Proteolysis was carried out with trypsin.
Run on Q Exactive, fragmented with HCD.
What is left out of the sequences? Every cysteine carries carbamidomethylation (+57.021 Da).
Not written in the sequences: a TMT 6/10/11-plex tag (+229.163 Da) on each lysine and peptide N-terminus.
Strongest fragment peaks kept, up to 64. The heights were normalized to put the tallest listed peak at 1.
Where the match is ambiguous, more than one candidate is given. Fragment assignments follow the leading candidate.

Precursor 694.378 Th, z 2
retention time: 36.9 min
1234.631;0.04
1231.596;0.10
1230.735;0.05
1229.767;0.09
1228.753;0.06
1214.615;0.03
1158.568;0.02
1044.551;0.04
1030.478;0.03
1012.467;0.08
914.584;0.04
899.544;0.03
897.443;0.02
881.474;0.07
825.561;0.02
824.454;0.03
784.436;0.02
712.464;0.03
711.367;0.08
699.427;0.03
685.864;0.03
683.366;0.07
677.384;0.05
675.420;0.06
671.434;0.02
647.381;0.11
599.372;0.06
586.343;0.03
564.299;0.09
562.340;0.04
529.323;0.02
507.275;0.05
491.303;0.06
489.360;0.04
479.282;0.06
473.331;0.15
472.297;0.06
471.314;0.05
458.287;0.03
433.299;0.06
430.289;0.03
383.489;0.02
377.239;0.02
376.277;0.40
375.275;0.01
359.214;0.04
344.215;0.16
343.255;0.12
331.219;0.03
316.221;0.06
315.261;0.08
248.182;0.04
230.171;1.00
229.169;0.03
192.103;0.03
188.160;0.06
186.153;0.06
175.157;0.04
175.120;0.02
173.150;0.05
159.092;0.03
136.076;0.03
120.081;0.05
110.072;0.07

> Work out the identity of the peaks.
y1 +K at 376.277 | y2 +D at 491.303 | y3 +W at 677.384 | y4 +F at 824.454 | y5 +G at 881.474 | b1 +N at 344.215 | b2 +Y at 507.275 | b3 +G at 564.299 | b4 +F at 711.367 | b5 +W at 897.443 | b6 +D at 1012.467 | a1 at 316.221 | a2 at 479.282 | parent-17^2 at 685.864 | Imm-F at 120.081 | Imm-Y at 136.076 | Imm-W at 159.092 | intact tag at 230.171

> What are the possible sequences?
* NYGFWDK	99%

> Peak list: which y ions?
y1, y2, y3, y4 and y5.

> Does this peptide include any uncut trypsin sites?
There are none.

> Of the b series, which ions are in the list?
b1, b2, b3, b4, b5 and b6.